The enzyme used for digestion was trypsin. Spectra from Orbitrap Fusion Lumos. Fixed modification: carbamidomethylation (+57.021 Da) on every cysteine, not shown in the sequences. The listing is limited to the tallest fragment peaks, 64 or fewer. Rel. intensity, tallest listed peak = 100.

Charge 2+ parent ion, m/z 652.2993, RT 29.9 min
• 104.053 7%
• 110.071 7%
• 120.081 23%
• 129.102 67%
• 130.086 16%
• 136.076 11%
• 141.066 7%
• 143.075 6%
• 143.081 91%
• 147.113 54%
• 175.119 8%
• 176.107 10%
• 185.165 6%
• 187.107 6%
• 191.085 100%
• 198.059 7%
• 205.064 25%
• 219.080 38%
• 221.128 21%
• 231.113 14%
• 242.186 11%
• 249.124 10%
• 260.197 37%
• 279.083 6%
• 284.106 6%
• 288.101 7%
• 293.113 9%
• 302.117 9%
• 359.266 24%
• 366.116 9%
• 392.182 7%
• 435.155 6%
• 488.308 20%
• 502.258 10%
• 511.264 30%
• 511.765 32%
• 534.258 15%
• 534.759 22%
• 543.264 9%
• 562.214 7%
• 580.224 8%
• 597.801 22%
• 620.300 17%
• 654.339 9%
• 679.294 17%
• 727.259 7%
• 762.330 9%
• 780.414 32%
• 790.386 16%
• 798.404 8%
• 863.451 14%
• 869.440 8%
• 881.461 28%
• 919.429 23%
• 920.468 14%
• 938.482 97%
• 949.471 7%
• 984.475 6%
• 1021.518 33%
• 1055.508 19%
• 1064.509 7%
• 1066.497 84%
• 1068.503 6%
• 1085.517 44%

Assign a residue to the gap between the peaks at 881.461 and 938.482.
Taking the difference yields 57.021, in agreement with glycine (G), residue mass 57.021.

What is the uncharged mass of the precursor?
The expression (m/z − 1.00728) × 2 evaluates to 1302.584 Da.

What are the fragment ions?
y1 +K 147.113, y2 +I 260.197, y3 +V 359.266, y4 +E 488.308, y6 +EY 780.414, y7 +T 881.461, y8 +G 938.482, y9 +M[Oxidation] 1085.517, y9^2 543.264, b2 +SM 219.080, b3 +M[Oxidation] 366.116, y1-H2O 129.102, y1-NH3 130.086, y2-H2O 242.186, y7-H2O 863.451, y8-H2O 920.468, y9-CH4SO 1021.518, y9-CH4SO^2 511.264, y9-H2O^2 534.258, b3-CH4SO 302.117, a2 191.085, p-CH4SO^2 620.300, int M[Oxidation]G 205.064, int MM[Oxidation] 279.083, int EY 293.113, int YEV 392.182, int M[Oxidation]GTE 435.155, imm M 104.053, imm Y 136.076, y9-CH4SO^2 isotope 511.765

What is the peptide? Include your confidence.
{"SMM[Oxidation]GTEYEVIK": "99%"}

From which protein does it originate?
Heme-binding protein HmuY (CLI71_01160, A0A2A6EHU9), residues 75 to 85 (not unique: other genes encoding it, 1).

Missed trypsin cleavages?
None were missed.

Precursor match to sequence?
With a calculated m/z of 652.2991, the error comes to +0.4 ppm.

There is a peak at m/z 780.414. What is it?
It is y6 at m/z 780.414: the last 6 residues (EYEVIK), charge 1+.